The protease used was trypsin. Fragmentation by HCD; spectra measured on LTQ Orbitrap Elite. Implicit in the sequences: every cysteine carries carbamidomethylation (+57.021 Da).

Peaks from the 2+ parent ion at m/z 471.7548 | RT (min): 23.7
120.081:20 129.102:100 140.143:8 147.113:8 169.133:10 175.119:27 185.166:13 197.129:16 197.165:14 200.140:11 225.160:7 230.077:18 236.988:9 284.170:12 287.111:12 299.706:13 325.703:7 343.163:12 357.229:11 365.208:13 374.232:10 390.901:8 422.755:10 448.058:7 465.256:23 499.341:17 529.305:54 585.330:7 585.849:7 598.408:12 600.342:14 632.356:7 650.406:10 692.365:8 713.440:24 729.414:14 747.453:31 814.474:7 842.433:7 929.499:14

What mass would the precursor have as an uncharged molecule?
Computed: 941.495 Da. Method: (m/z − 1.00728) × 2.

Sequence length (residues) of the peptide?
Peptide length = 9 residues.

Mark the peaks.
{"y1 +R": 175.119, "y5": 529.305, "y6 +A": 600.342, "y7 +L": 713.440, "b2 +ND": 230.077, "b3 +L": 343.163}

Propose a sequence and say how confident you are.
1) NDLAPSLGR, good, 95%

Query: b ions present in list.
b2 and b3.

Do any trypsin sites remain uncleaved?
No, none.